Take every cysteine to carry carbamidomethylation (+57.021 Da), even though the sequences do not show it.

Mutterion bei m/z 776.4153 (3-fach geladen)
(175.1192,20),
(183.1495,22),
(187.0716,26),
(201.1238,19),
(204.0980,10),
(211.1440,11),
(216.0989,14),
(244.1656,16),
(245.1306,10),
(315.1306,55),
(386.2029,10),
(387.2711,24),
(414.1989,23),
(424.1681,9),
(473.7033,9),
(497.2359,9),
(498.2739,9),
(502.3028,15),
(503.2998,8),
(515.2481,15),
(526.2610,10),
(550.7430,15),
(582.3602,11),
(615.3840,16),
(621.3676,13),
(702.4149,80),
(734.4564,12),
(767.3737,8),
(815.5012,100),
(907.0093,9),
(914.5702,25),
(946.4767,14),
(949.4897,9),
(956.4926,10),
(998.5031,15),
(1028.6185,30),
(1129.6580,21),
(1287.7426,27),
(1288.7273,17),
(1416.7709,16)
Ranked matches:
- DAQVTPIWEGTTNVLSLDVLR, probability 0.99
Mods: none | Chemical formula: C103H167N27O34 | Explained intensity: 71% | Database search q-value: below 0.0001 | Observed mass: 2326.224 Da | Order taken from the database: D1-A2, P6-W8, E9-T11, V19-L20
Labelled peaks: 175.1192 (y1), 387.2711 (y3), 502.3028 (y4), 615.3840 (y5), 702.4149 (y6), 815.5012 (y7), 914.5702 (y8), 1028.6185 (y9), 1129.6580 (y10), 1416.7709 (y13), 187.0716 (b2), 315.1306 (b3), 414.1989 (b4), 515.2481 (b5), 497.2359 (b5-H2O), 386.2029 (a4), 183.1495 (internal PI-CO), 201.1238 (internal VT), 211.1440 (internal PI), 216.0989 (internal TN), 498.2739 (internal TPIW)

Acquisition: enzyme=trypsin. These are HCD spectra.